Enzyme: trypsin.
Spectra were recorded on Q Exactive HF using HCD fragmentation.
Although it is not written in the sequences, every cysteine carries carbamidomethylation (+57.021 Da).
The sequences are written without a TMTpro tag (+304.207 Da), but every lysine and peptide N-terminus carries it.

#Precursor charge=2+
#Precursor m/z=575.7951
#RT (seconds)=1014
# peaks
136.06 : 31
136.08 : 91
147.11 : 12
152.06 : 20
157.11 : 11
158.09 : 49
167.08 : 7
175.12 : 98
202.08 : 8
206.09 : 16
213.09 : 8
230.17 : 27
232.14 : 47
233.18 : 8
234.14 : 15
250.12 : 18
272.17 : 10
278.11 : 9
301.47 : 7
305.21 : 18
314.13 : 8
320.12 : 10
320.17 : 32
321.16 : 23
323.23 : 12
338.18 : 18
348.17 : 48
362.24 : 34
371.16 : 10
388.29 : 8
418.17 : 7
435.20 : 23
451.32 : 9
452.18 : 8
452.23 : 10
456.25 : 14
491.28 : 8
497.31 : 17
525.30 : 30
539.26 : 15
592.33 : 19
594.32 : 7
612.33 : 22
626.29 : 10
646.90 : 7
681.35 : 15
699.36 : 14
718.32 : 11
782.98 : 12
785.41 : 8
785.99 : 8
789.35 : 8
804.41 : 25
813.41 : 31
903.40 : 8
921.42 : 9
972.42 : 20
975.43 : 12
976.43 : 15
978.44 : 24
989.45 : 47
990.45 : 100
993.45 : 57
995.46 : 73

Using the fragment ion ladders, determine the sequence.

Precursor: m/z 575.7951; charge: 2+; neutral mass: 1149.576 Da.

y ladder, read from the C-terminal end, beginning with water plus a proton (19.018):
y1 175.12: +156.10 = R
y2 338.18: +163.06 = Y
y3 452.23: +114.05 = N
y4 539.26: +87.03 = S
y5 626.29: +87.03 = S
y6 789.35: +163.06 = Y
The gap from the last y ion to the whole peptide (MH+) is 361.23, which corresponds to G with the terminal +304.21

b series read N-terminus first; origin at a proton (1.007):
b1 362.24: +361.23 = G with the terminal +304.21
b2 525.30: +163.06 = Y
b3 612.33: +87.03 = S
b4 699.36: +87.03 = S
b5 813.41: +114.05 = N
From the final b ion to the full peptide (MH+, water subtracted): 319.16 = possibly R + Y

The assignment is GYSSNYR, and calculation gives its mass as 1149.574 Da.

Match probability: 0.99
Identified fragments: 175.12: y1, 338.18: y2, 452.23: y3, 539.26: y4, 626.29: y5, 789.35: y6, 362.24: b1, 525.30: b2, 612.33: b3, 699.36: b4, 813.41: b5, 157.11: y1-H2O, 158.09: y1-NH3, 320.17: y2-H2O, 321.16: y2-NH3, 435.20: y3-NH3, 594.32: b3-H2O, 681.35: b4-H2O, 497.31: a2, 785.41: a5, 452.18: YSSN internal, 136.08: imm(Y), 305.21: whole tag